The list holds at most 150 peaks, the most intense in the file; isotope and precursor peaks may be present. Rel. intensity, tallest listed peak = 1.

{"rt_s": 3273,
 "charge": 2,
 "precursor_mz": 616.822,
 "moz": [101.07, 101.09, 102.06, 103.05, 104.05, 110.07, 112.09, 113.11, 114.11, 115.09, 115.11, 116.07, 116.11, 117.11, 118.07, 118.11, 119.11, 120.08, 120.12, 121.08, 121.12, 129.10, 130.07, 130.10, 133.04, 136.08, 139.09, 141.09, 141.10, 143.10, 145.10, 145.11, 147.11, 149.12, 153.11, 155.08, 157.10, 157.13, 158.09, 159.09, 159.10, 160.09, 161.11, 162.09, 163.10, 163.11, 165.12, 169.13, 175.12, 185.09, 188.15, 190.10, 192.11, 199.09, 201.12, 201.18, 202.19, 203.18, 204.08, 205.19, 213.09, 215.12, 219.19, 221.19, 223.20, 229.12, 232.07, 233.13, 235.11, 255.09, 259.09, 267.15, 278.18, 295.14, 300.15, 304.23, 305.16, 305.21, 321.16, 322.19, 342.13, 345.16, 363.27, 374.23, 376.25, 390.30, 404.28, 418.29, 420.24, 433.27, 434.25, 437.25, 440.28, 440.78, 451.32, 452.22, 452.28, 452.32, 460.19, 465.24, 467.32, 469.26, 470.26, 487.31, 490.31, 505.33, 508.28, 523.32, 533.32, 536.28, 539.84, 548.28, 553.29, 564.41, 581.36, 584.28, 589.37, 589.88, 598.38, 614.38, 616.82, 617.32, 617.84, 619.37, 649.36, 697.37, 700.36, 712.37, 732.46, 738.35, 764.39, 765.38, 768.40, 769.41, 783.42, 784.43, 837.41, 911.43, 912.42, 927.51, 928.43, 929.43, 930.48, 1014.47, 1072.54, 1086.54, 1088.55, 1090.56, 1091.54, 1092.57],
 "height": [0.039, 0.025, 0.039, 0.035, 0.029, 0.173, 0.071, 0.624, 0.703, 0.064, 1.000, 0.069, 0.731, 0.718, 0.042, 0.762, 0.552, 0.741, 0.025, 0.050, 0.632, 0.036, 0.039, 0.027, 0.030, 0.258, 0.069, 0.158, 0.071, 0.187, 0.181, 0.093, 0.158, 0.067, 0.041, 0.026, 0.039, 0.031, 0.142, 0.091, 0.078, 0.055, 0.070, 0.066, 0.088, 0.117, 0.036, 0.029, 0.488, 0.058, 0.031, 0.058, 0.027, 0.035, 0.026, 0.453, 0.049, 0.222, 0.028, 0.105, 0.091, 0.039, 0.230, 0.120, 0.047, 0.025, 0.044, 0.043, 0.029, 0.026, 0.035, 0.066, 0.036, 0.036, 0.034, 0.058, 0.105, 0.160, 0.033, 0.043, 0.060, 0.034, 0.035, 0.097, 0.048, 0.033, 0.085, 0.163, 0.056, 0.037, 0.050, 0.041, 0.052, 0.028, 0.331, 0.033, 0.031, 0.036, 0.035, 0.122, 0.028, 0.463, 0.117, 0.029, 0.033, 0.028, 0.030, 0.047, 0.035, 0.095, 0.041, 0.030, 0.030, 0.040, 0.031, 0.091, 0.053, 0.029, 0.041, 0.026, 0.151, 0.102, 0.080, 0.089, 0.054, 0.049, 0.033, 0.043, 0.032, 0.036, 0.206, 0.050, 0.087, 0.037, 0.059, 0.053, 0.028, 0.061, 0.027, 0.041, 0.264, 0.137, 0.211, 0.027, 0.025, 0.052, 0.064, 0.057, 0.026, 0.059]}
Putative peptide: [iTRAQ8plex]-C[Carbamidomethyl]ALDFFR
Estimated probability: 99%
Modifications: an iTRAQ 8-plex tag on the N-terminus and carbamidomethylation on C1; Calculated monoisotopic mass: 1231.6326 Da; Backbone bonds with an ion: 6 of 6; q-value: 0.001; Source protein: NADH dehydrogenase [ubiquinone] 1 alpha subcomplex subunit 8 (NDUFA8, P51970); Organism: Homo sapiens; Order not fixed by the main ion series: none
Annotated peaks:
- 115.11: reporter ion
- 118.11: reporter ion
- 116.11: reporter ion
- 117.11: reporter ion
- 114.11: reporter ion
- 121.12: reporter ion
- 113.11: reporter ion
- 119.11: reporter ion
- 175.12: y_1
- 469.26: y_3
- 764.39: b_4
- 616.82: parent²⁺
- 158.09: y_1-NH3
- 465.24: b_1
- 470.26: y_3 isotope
- 305.16: y_2-NH3
- 617.32: parent²⁺ isotope
- 536.28: b_2
- 584.28: y_4
- 768.40: y_6
- 112.09: R-NH3 immonium
- 649.36: b_3
- 765.38: b_4 isotope
- 697.37: y_5
- 322.19: y_2
- 437.25: a_1
- 769.41: y_6 isotope
- 300.15: internal-ALD
- 452.22: y_3-NH3
- 508.28: a_2
- 133.04: C(cam) immonium
- 120.12: reporter ion

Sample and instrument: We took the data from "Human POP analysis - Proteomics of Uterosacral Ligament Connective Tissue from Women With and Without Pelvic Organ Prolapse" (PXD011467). The analysed material came from Homo sapiens. Tissue ground in liquid nitrogen, extracted in SDS/DTT/Tris buffer at 95 °C with sonication, tryptic digestion, iTRAQ labelling, LC-MS/MS on a Q Exactive. The sample: material: uterosacral ligament connective tissue. The sample was digested using trypsin. Measured on Q Exactive.